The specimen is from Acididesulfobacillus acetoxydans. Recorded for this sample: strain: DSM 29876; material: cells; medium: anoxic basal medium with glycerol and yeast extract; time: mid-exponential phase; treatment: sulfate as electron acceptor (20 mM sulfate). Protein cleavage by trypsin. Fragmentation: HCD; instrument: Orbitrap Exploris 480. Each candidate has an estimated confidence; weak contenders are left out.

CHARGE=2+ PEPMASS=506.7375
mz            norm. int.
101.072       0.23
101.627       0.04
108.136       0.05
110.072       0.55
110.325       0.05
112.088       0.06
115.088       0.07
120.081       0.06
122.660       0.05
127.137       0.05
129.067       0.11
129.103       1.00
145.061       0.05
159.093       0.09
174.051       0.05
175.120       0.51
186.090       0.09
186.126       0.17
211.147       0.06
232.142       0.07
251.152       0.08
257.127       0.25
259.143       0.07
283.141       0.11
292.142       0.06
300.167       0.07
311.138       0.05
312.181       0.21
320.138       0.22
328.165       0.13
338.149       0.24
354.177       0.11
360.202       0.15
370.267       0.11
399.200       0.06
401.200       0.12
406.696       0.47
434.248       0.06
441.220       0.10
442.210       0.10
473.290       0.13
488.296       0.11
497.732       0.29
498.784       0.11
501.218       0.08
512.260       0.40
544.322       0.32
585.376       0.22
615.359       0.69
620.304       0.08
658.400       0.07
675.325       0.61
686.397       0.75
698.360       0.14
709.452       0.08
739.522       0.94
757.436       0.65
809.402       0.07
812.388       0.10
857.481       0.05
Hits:
- EAHYAEHR 0.99
Mods: none; Calculated mass: 1011.4522 Da; Matched intensity: 33%; Protein's organism: Acididesulfobacillus acetoxydans; Observed mass: 1011.460 Da; Peptide ends: one end was not made by the enzyme; Order not fixed by the main ion series: none
Marked peaks:
175.120,y1
312.181,y2
441.220,y3
512.260,y4
675.325,y5
812.388,y6
406.696,y6++
442.210,y7++
338.149,b3
501.218,b4
320.138,b3-H2O
497.732,prec-H2O++
110.072,imm. H
112.088,imm. R-NH3